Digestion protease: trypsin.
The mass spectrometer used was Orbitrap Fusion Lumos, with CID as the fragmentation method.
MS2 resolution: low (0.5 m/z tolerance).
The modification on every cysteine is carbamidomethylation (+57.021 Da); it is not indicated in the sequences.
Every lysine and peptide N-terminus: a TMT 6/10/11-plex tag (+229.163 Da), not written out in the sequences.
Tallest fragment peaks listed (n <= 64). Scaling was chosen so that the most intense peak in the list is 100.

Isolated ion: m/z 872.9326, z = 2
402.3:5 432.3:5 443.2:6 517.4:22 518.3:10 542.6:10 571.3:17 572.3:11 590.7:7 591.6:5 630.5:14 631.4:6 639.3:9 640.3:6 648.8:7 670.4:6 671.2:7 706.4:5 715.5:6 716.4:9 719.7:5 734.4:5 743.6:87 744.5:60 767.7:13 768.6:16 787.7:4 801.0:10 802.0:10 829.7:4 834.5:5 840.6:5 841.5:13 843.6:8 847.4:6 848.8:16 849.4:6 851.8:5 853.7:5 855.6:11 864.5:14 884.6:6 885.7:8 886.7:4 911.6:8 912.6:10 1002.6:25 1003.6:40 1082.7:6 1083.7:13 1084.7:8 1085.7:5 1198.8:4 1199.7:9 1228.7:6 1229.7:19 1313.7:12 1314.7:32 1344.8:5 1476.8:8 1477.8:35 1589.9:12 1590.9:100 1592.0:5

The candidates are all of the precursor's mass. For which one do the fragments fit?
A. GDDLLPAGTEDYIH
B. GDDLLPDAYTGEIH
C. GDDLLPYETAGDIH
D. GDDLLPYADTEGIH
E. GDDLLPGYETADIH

Answer: A

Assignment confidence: 0.99
Identified fragments:
402.3: b2
432.3: y3
517.4: b3
518.3: b3 isotope
630.5: b4
631.4: b4 isotope
715.5: a5
743.6: b5
834.5: y7
840.6: b6
911.6: b7
1002.6: y9
1198.8: b10
1228.7: y11
1313.7: b11
1476.8: b12
1589.9: b13